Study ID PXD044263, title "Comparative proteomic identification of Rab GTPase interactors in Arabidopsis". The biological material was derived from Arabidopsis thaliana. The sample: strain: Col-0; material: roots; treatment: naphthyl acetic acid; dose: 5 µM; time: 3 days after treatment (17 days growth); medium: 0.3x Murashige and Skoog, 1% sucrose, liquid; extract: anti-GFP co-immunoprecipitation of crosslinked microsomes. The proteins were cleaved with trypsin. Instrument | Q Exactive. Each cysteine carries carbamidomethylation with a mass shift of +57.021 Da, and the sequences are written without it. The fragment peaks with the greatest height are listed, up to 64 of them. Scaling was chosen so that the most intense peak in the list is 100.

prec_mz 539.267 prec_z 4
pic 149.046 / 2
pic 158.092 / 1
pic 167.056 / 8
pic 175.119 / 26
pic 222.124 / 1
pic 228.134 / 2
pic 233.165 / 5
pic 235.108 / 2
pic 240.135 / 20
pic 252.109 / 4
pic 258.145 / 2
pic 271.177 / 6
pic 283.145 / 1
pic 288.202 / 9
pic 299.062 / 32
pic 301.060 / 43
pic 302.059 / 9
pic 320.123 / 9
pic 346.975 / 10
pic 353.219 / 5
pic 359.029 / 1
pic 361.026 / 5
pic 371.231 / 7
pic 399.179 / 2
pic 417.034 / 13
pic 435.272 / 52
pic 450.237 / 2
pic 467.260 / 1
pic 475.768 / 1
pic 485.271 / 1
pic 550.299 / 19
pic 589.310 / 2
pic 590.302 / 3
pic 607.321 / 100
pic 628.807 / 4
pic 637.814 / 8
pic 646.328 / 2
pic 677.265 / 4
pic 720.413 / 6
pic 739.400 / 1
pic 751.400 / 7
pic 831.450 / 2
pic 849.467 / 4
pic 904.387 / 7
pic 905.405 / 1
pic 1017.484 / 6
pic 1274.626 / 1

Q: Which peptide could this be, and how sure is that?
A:
* EKININHFYDCLGDFIR (confidence 99%)

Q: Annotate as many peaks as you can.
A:
ion	m/z
y1-NH3	158.09
y1	175.12
internal IN	228.13
b2-H2O	240.14
internal NH	252.11
b2	258.15
y2-NH3	271.18
y2	288.20
internal GDF	320.12
b3-H2O	353.22
b3	371.23
internal NHF	399.18
y3	435.27
b4-H2O	467.26
b4	485.27
y4	550.30
y5-H2O	589.31
y5-NH3	590.30
y5	607.32
b10-H2O++	628.81
b10++	637.81
y6	720.41
b7-H2O	831.45
b7	849.47
b10	1274.63

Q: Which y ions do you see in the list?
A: y1, y2, y3, y4, y5 and y6.

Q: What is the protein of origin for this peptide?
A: Vesicle-fusing ATPase (NSF, Q9M0Y8), residues 723 to 739 (shared; other genes: 2).